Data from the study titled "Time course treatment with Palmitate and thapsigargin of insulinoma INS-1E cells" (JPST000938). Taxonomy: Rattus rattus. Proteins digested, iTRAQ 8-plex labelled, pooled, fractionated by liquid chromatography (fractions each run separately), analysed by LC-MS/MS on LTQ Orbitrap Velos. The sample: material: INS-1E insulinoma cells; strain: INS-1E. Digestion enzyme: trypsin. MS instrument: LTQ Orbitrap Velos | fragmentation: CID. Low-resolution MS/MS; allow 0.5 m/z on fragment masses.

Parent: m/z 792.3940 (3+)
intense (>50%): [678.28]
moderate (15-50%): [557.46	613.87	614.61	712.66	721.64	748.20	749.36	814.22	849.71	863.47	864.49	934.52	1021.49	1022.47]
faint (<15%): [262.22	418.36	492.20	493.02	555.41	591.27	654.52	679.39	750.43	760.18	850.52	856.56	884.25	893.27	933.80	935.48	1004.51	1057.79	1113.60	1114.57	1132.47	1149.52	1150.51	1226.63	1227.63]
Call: [iTRAQ8plex]-IHVSDQELQSANASVDDSR
Match probability: 99%
Molecular formula: C90[13C]7H159N30[15N]O38 | Calculated monoisotopic mass: 2374.1667 Da | Precursor error: -2.8 ppm | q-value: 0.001 | Source protein: Ubiquitin-like modifier-activating enzyme 1 (Uba1, Q5U300) | Location: 807-825 | Residues the ladder does not order: S4-D5, S18-R19
Ion assignments: 262.22 is y(2) +SR, 492.20 is y(4) +DD, 591.27 is y(5) +V, 678.28 is y(6) +S, 749.36 is y(7) +A, 863.47 is y(8) +N, 934.52 is y(9) +A, 1021.49 is y(10) +S, 1149.52 is y(11) +Q, 418.36 is b(1) +[iTRAQ8plex]-I, 555.41 is b(2) +H, 654.52 is b(3) +V, 856.56 is b(5) +SD, 493.02 is b(6)^2+ +Q, 1113.60 is b(7) +E, 557.46 is b(7)^2+, 1226.63 is b(8) +L, 613.87 is b(8)^2+, 721.64 is b(10)^2+ +QS, 814.22 is b(12)^2+ +AN, 849.71 is b(13)^2+ +A, 893.27 is b(14)^2+ +S, 1057.79 is b(17)^2+ +VDD, 1004.51 is y(10)-NH3, 712.66 is b(10)-H2O^2+, 748.20 is b(11)-H2O^2+, 679.39 is y(6) iso1, 750.43 is y(7) iso1, 864.49 is y(8) iso1, 935.48 is y(9) iso1, 1022.47 is y(10) iso1, 1114.57 is b(7) iso1, 1150.51 is y(11) iso1, 1227.63 is b(8) iso1